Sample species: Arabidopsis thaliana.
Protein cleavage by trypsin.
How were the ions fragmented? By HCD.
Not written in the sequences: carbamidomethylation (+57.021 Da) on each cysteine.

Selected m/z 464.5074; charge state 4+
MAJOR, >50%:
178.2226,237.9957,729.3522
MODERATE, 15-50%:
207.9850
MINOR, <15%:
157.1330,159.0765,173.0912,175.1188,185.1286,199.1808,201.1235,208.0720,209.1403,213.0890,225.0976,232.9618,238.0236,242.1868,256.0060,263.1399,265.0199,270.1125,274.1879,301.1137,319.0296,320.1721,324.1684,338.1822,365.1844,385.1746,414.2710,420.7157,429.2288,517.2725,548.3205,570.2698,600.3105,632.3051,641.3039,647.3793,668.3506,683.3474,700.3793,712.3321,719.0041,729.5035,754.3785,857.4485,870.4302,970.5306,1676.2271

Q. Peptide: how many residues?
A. Its length is 16 residues.

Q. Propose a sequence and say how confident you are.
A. LSHVYTAILKPDNEVR - 0.99

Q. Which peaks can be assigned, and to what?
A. y6 (729.3522); y4 (517.2725); b3 (338.1822); y7 (857.4485); y2 (274.1879); y1 (175.1188); y8 (970.5306); y5 (632.3051); y7^2+ (429.2288); internal SHV (324.1684); y6-NH3 (712.3321); b3-H2O (320.1721); b5 (600.3105); b2 (201.1235); y6^2+ (365.1844); y7-NH3^2+ (420.7157); b6-H2O (683.3474)

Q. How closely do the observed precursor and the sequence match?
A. +0.3 ppm, based on a calculated m/z of 464.5073.

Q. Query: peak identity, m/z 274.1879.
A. It is y2 at m/z 274.1879: the last 2 residues (VR), charge 1+.